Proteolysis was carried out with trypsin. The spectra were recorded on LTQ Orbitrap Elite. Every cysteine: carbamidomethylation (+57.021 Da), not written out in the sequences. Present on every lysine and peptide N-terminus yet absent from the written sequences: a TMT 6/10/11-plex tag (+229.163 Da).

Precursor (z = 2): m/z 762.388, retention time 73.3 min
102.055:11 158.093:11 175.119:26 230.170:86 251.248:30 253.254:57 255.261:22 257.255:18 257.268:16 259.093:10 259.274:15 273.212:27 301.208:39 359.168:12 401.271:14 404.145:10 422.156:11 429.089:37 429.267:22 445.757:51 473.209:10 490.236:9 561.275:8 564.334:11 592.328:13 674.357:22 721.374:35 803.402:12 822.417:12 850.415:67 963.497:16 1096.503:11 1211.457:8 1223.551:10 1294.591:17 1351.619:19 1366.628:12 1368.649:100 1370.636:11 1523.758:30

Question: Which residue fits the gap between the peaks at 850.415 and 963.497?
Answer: The peaks are 113.082 apart, matching leucine or isoleucine (L/I) with residue mass 113.084.

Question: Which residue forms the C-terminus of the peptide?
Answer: Arginine, symbol R.

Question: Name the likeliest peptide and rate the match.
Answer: AQYEEIANNSR
Posterior probability: 99%

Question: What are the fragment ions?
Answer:
m/z 230.170: cleaved tag
m/z 850.415: b5+
m/z 301.208: b1+
m/z 721.374: b4+
m/z 1523.758: precursor+
m/z 273.212: a1+
m/z 175.119: y1+
m/z 674.357: y6+
m/z 429.267: b2+
m/z 963.497: b6+
m/z 401.271: a2+
m/z 592.328: b3+
m/z 803.402: y7+
m/z 822.417: a5+
m/z 359.168: y3-NH3+
m/z 422.156: YEE internal
m/z 158.093: y1-NH3+
m/z 102.055: immonium E
m/z 564.334: a3+
m/z 473.209: y4-NH3+
m/z 404.145: YEE-H2O internal
m/z 490.236: y4+
m/z 561.275: y5+

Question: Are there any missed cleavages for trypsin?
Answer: Zero.

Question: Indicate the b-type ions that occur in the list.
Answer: b1, b2, b3, b4, b5 and b6.

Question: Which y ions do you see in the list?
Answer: y1, y4, y5, y6 and y7.

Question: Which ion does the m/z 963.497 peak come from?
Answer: m/z 963.497 is labelled b6+, which refers to the first 6 residues (AQYEEI), charge 1+.